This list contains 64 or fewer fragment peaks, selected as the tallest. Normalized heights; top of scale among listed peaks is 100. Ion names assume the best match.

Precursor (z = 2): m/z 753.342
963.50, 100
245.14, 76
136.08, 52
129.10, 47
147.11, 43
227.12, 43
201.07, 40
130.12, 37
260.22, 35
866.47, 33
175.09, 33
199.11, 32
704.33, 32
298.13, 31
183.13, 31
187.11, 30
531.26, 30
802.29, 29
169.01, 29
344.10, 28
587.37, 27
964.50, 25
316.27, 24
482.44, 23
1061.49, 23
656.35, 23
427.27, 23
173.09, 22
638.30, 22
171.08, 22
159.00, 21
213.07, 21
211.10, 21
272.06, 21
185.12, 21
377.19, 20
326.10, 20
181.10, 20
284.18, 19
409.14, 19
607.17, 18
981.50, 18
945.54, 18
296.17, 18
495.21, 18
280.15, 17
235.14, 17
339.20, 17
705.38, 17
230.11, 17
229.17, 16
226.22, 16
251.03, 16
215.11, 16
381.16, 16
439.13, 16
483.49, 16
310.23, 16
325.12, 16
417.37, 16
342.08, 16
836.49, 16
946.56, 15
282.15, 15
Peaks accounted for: 147.11 (y1), 260.22 (y2), 587.37 (y5), 964.50 (y8), 1061.49 (y9), 531.26 (y9++), 245.14 (b2), 344.10 (b3), 129.10 (y1-H2O), 656.35 (y6-H3PO4), 866.47 (y8-H3PO4), 963.50 (y9-H3PO4), 227.12 (b2-H2O), 326.10 (b3-H2O), 427.27 (b4-H2O), 316.27 (a3), 704.33 (precursor-H3PO4++)
Best candidate: EDVTPPLS(ph)PDDLK - very high
Matched intensity: 38%; Protein: Microtubule cross-linking factor 1 (Mtcl1, Q3UHU5); Location: 1400-1412; Species: Mus musculus; Residues the ladder does not order: E1-D2, P6-S8, P9-D11

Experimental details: Sample: Mus musculus. Acquisition instrument: Orbitrap Fusion Lumos. Low-resolution MS/MS; allow 0.5 m/z on fragment masses.